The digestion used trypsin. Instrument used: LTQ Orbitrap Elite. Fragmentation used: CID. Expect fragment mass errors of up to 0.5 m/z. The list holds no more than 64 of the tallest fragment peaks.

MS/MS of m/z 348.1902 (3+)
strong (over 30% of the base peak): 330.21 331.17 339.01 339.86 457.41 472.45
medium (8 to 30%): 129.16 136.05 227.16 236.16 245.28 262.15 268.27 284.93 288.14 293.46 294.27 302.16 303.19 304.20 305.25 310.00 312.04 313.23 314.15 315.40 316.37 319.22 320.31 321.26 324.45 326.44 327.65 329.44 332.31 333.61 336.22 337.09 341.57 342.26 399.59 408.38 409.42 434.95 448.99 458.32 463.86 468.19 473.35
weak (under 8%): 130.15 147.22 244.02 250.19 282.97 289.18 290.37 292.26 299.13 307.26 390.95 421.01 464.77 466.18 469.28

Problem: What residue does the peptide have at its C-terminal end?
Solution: It is lysine (K).

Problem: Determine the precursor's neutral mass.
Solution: Multiplying (m/z − 1.00728) by 3 gives a neutral mass of 1041.549 Da.

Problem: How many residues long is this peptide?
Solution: A total of 8 residues.

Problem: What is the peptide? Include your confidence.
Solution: VKKDDFYK
Match confidence: secure

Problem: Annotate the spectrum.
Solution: 472.45 -> y7 2+, 457.41 -> y3, 408.38 -> y6 2+, 236.16 -> b4 2+, 136.05 -> Imm-Y, 448.99 -> b7 2+, 458.32 -> y3 iso1, 292.26 -> y2-H2O, 147.22 -> y1

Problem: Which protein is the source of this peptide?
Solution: Peptidoglycan-binding exported protein (SAMEA1402366_02389, A0AB74R4Y5), residues 179 to 186; number of other genes with the same peptide: 4.

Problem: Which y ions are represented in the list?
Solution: y1, y3, y6 and y7.